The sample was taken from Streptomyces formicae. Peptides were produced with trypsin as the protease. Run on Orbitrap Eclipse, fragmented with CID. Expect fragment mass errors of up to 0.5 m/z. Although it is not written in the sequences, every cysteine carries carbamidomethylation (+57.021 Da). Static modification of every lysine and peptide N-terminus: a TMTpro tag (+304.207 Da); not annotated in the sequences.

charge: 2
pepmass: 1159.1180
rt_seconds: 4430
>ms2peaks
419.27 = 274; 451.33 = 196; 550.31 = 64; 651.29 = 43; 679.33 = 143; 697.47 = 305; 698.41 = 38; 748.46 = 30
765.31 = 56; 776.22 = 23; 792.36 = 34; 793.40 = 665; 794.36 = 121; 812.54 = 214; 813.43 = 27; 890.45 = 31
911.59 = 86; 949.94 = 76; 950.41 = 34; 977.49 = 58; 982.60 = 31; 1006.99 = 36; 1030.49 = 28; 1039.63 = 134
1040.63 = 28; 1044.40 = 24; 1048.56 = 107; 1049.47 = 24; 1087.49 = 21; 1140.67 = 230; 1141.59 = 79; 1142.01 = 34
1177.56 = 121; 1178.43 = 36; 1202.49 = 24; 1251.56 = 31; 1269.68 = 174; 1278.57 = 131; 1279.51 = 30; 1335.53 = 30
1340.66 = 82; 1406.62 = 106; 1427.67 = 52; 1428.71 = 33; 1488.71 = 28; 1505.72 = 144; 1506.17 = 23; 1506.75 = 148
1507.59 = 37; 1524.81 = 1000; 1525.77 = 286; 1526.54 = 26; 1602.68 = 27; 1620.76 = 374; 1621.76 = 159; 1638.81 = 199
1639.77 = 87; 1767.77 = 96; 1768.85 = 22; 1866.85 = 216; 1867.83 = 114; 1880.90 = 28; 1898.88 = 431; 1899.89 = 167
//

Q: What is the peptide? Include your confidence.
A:
  NPYNPSAETGAVDFVK (prob. 99%)

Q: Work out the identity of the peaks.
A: b1 = 419.27 | y1 = 451.33 | y2 = 550.31 | a3 = 651.29 | b3 = 679.33 | y3 = 697.47 | y3+i = 698.41 | a4 = 765.31 | b4 = 793.40 | b4+i = 794.36 | y4 = 812.54 | y4+i = 813.43 | b5 = 890.45 | y5 = 911.59 | y15(2+) = 949.94 | b6 = 977.49 | y6 = 982.60 | b7-H2O = 1030.49 | y7 = 1039.63 | y7+i = 1040.63 | b7 = 1048.56 | b7+i = 1049.47 | y8 = 1140.67 | y8+i = 1141.59 | b8 = 1177.56 | b8+i = 1178.43 | y9 = 1269.68 | b9 = 1278.57 | b9+i = 1279.51 | b10 = 1335.53 | y10 = 1340.66 | b11 = 1406.62 | y11 = 1427.67 | y11+i = 1428.71 | b12-NH3 = 1488.71 | b12 = 1505.72 | y12-H2O = 1506.75 | y12-H2O+i = 1507.59 | y12 = 1524.81 | y12+i = 1525.77 | b13-H2O = 1602.68 | b13 = 1620.76 | b13+i = 1621.76 | y13 = 1638.81 | y13+i = 1639.77 | b14 = 1767.77 | b14+i = 1768.85 | b15 = 1866.85 | b15+i = 1867.83 | y15-H2O = 1880.90 | y15 = 1898.88 | y15+i = 1899.89

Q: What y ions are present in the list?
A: y1, y2, y3, y4, y5, y6, y7, y8, y9, y10, y11, y12, y13 and y15.

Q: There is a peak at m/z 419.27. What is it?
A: The ion at m/z 419.27 is b1, corresponding to the first residue (N), charge 1+.

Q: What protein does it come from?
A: Outer membrane stress sensor protease DegS (KY5_2774, A0A291Q840), residues 171 to 186.